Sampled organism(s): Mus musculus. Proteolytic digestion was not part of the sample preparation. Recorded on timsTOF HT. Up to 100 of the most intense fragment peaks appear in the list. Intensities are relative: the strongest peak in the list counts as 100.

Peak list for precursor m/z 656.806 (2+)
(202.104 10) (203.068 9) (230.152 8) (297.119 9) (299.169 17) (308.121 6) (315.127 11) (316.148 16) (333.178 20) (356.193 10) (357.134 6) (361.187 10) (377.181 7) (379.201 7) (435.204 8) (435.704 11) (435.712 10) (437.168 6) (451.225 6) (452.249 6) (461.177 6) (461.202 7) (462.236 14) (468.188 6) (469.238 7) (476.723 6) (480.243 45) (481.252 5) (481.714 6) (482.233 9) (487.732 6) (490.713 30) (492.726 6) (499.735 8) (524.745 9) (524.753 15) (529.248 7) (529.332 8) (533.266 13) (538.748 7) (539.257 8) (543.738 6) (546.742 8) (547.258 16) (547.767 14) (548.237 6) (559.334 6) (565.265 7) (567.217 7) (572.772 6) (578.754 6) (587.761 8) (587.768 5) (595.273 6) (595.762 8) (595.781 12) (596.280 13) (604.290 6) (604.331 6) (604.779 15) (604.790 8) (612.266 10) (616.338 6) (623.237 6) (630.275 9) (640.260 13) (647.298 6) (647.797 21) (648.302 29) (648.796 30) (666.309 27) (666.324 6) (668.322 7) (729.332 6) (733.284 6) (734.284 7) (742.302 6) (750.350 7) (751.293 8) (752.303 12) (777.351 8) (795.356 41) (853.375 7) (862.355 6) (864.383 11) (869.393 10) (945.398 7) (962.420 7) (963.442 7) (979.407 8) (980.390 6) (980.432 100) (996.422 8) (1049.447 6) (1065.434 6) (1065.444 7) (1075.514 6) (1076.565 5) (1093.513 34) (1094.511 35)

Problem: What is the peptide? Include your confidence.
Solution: TKSYGEEGQLNS
Est. probability: 0.99

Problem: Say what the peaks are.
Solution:
203.068 → y2-NH3
230.152 → b2
297.119 → internal EGQ-H2O
299.169 → b3-H2O
315.127 → internal EGQ
316.148 → y3-NH3
333.178 → y3
356.193 → internal QLN
437.168 → internal SYGE
452.249 → a4
462.236 → b4-H2O
480.243 → b4
481.714 → b9-H2O++
490.713 → b9++
538.748 → b10-NH3++
547.258 → b10++
595.273 → b11-H2O++
595.762 → b11-NH3++
604.290 → b11++
630.275 → y6-NH3
647.298 → y6
647.797 → precursor-H2O++
648.302 → precursor-NH3++
666.309 → b6
777.351 → b7-H2O
795.356 → b7
962.420 → b9-H2O
979.407 → y9-NH3
980.432 → b9
996.422 → y9
1065.444 → y10-H2O
1075.514 → b10-H2O
1093.513 → b10
1094.511 → b10 M+1

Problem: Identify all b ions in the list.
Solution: b2, b4, b6, b7, b9, b10 and b11.

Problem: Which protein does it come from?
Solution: Svs2 protein (Semg1, Q3B802), residues 218 to 229; it is shared, with other genes numbering 1.

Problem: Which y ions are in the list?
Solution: y3, y6 and y9.

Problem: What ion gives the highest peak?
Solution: The ion at m/z 980.432 is b9, corresponding to the first 9 residues (TKSYGEEGQ), charge 1+.